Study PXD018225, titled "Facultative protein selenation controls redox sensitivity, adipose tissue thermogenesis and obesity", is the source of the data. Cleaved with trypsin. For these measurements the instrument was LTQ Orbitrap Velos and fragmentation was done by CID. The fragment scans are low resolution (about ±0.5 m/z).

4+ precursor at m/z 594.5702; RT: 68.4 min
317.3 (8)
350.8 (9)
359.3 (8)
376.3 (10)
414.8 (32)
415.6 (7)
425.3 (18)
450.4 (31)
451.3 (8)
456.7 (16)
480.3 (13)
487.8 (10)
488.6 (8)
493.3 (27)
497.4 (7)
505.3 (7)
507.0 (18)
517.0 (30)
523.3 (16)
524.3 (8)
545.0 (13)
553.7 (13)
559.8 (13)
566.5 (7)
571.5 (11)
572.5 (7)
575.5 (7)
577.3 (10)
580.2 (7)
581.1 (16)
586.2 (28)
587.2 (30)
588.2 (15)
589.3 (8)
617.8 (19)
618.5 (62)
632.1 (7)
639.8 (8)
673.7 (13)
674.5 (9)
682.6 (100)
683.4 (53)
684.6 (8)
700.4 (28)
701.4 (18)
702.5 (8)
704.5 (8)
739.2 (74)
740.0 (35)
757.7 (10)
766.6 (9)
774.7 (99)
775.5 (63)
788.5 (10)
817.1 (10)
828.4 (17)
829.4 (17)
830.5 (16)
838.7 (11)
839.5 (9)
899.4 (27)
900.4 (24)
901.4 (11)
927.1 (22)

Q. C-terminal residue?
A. R (arginine).

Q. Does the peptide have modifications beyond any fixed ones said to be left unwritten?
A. Yes (a TMT 6/10/11-plex tag on the N-terminus and N-ethylmaleimide on C2).

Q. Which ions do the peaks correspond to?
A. 359.3 = b1 | 414.8 = b4^2+ | 425.3 = y3 | 450.4 = b5^2+ | 487.8 = y8^2+ | 517.0 = y13^3+ | 587.2 = b2 | 588.2 = b2 13C | 617.8 = y10^2+ | 682.6 = y11^2+ | 700.4 = b3 | 739.2 = y12^2+ | 766.6 = y6 | 774.7 = y13^2+ | 828.4 = b4 | 838.7 = y14^2+ | 899.4 = b5

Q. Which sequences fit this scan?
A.
1. (+229.16)-EC(+125.05)LQALEFLHANQVIHR, probability 99%

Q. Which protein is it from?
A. Serine/threonine-protein kinase PAK 2 (Pak2, Q8CIN4), residues 351 to 367.